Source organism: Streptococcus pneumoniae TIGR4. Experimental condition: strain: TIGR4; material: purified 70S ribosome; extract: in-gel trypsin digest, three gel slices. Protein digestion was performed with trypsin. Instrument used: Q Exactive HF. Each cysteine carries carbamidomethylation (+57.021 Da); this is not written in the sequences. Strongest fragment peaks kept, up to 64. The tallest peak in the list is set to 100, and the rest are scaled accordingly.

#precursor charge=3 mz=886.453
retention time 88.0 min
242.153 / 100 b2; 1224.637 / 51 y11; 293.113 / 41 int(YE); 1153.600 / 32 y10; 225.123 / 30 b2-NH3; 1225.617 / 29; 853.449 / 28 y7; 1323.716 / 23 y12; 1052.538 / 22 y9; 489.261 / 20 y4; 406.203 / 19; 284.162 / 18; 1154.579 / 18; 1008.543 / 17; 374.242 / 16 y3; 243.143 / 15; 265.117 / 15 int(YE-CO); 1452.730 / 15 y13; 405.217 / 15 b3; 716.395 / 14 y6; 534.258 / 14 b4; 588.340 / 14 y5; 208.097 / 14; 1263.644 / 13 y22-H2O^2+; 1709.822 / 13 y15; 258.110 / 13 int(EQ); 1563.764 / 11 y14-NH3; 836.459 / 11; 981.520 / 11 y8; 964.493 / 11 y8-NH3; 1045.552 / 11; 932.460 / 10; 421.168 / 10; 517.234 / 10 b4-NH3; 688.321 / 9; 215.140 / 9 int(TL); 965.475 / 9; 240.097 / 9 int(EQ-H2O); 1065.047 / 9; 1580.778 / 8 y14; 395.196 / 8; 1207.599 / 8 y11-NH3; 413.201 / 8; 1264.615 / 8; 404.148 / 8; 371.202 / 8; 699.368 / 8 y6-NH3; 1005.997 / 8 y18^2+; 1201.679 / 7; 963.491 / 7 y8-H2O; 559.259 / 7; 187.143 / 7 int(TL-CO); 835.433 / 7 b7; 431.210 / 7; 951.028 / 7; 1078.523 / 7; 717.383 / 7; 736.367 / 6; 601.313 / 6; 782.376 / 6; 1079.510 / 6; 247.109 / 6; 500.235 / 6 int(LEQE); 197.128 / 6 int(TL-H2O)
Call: LQYEISTLEQEVATAQHQVDNLK, probability 99%
PTMs: none; Monoisotopic mass: 2656.3344 Da; Order taken from the database: L1-Q2, S6-T7, N21-K23